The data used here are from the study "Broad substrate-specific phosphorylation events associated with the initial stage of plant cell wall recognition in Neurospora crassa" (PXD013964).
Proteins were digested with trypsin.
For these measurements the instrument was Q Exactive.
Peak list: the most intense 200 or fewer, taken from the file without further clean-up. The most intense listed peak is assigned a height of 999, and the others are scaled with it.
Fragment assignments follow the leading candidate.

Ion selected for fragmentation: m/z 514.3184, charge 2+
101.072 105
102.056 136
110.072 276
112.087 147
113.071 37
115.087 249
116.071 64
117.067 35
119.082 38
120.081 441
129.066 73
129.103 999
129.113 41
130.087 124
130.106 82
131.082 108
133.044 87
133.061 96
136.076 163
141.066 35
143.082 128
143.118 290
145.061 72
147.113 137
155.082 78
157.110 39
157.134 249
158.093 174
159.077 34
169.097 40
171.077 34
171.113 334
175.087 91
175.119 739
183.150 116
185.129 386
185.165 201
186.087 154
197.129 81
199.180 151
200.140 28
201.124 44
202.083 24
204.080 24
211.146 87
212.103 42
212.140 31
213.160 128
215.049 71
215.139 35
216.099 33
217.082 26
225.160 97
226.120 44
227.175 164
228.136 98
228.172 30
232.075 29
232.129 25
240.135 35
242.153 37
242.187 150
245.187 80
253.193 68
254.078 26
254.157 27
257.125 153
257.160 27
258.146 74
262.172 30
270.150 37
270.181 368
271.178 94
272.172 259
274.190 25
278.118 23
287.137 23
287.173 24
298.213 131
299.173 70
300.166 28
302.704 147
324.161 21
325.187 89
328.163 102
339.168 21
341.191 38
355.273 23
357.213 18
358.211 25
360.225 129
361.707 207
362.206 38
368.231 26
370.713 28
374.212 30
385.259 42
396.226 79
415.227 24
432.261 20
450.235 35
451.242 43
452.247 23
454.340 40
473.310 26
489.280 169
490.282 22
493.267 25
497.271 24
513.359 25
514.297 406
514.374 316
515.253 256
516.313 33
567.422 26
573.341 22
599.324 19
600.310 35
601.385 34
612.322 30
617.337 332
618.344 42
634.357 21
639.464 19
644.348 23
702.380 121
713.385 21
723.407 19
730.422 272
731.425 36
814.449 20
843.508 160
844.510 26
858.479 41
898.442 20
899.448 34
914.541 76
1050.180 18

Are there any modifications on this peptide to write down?
Nope.

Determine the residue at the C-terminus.
Arginine, i.e. R.

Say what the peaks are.
y1 +R	175.119
y2 +V	274.190
y4 +SQ	489.280
y5 +Q	617.337
y6 +L	730.422
y7 +L	843.508
y8 +A	914.541
b2 +LA	185.129
b3 +L	298.213
y1-H2O	157.110
y1-NH3	158.093
y2-NH3	257.160
y5-H2O	599.324
y5-NH3	600.310
y5-H2O++	300.166
a2	157.134
imm. Q	101.072
imm. R-NH3	112.087
imm. R	129.113
y4 iso1	490.282
y5 iso1	618.344
y6 iso1	731.425
y7 iso1	844.510

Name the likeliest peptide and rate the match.
LALLQSQVR
Est. probability: 99%

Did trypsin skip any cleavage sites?
None.

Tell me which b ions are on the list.
b2 and b3.

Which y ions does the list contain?
y1, y2, y4, y5, y6, y7 and y8.

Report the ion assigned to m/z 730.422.
It is y6 at m/z 730.422: the last 6 residues (LQSQVR), charge 1+.